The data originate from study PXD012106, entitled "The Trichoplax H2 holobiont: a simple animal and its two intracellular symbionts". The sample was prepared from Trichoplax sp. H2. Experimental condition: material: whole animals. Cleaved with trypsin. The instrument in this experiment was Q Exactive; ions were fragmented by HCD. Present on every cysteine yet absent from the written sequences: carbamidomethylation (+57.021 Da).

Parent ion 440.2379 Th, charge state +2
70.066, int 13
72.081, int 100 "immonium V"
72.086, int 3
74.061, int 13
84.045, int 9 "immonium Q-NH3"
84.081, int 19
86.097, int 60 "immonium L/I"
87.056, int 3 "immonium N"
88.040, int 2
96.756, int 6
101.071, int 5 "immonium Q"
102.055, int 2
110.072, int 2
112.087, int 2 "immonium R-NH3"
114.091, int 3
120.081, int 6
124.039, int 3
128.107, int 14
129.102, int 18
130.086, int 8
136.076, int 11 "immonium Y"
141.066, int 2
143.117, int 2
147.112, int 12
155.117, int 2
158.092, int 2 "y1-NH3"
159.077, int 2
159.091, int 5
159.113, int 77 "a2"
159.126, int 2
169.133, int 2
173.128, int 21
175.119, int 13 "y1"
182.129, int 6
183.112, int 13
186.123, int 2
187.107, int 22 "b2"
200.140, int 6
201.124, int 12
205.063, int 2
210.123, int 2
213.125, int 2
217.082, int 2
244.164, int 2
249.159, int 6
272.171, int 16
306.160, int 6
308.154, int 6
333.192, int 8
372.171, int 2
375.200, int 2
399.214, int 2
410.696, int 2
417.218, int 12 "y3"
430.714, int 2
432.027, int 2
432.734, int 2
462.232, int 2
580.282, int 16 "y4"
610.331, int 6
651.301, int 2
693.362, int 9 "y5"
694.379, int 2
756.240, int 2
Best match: SVLYQNR - 85%
Mods: none
Formula: C38H62N12O12
Monoisotopic mass: 878.4610 Da
Intensity explained: 55%
Bond coverage: 4 of 6
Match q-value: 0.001
Protein match: Uncharacterized protein (TRIADDRAFT_24576, B3RTK8)
Precursor neutral mass: 878.461 Da
Residues whose order the peaks leave open: S1-V2, Q5-N6